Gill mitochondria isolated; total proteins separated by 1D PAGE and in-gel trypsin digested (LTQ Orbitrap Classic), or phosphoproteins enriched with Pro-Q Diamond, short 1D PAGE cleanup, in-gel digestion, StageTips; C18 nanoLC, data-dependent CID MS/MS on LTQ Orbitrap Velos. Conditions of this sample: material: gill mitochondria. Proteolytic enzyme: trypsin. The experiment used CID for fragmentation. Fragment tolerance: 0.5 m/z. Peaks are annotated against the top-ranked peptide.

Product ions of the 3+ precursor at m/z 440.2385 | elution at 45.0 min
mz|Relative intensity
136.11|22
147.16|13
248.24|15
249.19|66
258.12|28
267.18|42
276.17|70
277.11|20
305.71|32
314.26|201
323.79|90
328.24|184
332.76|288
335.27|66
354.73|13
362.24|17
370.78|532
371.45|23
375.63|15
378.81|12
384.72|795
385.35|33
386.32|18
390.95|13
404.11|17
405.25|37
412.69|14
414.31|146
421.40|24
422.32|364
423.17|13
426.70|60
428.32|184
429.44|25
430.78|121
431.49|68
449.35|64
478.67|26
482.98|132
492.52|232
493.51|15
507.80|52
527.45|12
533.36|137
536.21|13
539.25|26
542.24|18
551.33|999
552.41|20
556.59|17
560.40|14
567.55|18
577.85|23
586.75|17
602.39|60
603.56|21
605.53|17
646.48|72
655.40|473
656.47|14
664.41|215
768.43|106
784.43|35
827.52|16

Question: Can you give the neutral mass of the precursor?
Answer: M = (m/z − 1.00728) × 3 = 1317.694 Da.

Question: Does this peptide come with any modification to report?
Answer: Negative.

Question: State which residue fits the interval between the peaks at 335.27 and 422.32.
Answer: The difference is 87.05, which corresponds to serine (S), residue mass 87.03.

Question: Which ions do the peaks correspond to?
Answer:
ion	m/z
imm Y	136.11
y5++	276.17
y6-H2O++	323.79
b6++	328.24
y6++	332.76
y3	335.27
b7++	384.72
y7++	414.31
b4	421.40
y4	422.32
y4 iso1	423.17
b8++	449.35
b5 or b9++	492.52
y5-H2O	533.36
y5	551.33
y5 iso1	552.41
b11-H2O++	577.85
b6	655.40
b6 iso1	656.47
y6	664.41
b7	768.43

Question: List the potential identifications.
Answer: GHLIAYLESSTK - high, 99%

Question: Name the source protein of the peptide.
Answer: Cytochrome c domain-containing protein (A0A8W8MEF6), residues 117 to 128; the same sequence is also encoded elsewhere (other genes: 6).

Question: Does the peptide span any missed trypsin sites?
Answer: There are none.